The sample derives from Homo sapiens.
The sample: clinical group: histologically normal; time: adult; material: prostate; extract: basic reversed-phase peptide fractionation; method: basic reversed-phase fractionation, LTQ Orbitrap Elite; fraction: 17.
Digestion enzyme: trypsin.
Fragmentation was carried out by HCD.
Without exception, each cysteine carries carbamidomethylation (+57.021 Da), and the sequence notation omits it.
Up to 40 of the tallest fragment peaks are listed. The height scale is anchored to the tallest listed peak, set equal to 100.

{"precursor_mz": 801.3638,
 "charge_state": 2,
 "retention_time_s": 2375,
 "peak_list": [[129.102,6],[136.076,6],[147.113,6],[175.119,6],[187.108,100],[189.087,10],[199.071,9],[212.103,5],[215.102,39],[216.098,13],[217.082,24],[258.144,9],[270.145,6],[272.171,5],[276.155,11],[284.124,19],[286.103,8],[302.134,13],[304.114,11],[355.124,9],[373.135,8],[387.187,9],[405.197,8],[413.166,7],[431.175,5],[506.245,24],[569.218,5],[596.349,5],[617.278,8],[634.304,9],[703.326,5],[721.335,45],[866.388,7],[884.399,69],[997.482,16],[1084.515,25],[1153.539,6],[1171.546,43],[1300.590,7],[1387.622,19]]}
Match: DVSQ(+0.98)SSIYSQTEEK
How sure: 0.99
Modified residues: deamidation on Q4 | Calculated monoisotopic mass: 1600.7104 Da | Backbone bonds with an ion: 12 of 13 | Protein's organism: Homo sapiens | Neutral mass: 1600.713 Da | Order taken from the database: D1-V2
Peak identities: y(1)-18 (129.10); Imm-Y (136.08); y(1) (147.11); a(2) (187.11); internal SQ(+0.98)-28 (189.09); internal SQ(+0.98)-18 (199.07); b(2) (215.10); internal SQ (216.10); internal SQ(+0.98) (217.08); y(2)-18 (258.14); y(2) (276.16); b(3)-18 (284.12); internal SQ(+0.98)S-18 (286.10); b(3) (302.13); internal SQ(+0.98)S (304.11); y(3)-18 (387.19); y(3) (405.20); b(4)-18 (413.17); b(4) (431.18); y(4) (506.25); y(5)-17 (617.28); y(5) (634.30); y(6)-18 (703.33); y(6) (721.34); y(7)-18 (866.39); y(7) (884.40); y(8) (997.48); y(9) (1084.52); y(10)-18 (1153.54); y(10) (1171.55); y(11) (1300.59); y(12) (1387.62)